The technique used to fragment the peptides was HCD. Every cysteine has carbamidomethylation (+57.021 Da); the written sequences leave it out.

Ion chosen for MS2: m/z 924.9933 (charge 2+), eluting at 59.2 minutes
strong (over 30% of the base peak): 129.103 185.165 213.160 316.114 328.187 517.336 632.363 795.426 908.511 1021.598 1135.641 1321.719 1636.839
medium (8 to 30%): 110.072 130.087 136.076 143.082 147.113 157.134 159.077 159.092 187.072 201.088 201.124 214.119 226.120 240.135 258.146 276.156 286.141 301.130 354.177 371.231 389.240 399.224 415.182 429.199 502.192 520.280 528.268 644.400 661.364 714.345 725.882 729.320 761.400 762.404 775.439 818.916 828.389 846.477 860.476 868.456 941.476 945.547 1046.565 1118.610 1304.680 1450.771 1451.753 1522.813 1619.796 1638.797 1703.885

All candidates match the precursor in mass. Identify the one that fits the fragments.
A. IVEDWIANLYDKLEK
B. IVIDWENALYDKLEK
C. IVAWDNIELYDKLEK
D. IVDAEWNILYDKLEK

D, IVDAEWNILYDKLEK. Matching b and y ions: 12 for A, 12 for B, 12 for C and 24 for D.

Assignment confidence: 99%
Ions assigned: 129.103 = y1-H2O, 130.087 = y1-NH3, 136.076 = imm. Y, 147.113 = y1, 159.077 = internal-DA-CO, 159.092 = imm. W, 185.165 = a2, 187.072 = internal-DA, 201.088 = internal-AE, 213.160 = b2, 258.146 = y2-H2O, 276.156 = y2, 286.141 = internal-VDA, 301.130 = internal-WN, 316.114 = internal-DAE, 328.187 = b3, 371.231 = y3-H2O, 389.240 = y3, 399.224 = b4, 415.182 = internal-VDAE, 502.192 = internal-DAEW, 517.336 = y4, 520.280 = internal-LYDK, 528.268 = b5, 632.363 = y5, 661.364 = y10^2, 714.345 = b6, 725.882 = y11^2, 761.400 = y12^2, 795.426 = y6, 818.916 = y13^2, 828.389 = b7, 868.456 = y14^2, 908.511 = y7, 941.476 = b8, 1021.598 = y8, 1118.610 = y9-NH3, 1135.641 = y9, 1304.680 = y10-NH3, 1321.719 = y10, 1450.771 = y11, 1619.796 = y13-NH3, 1636.839 = y13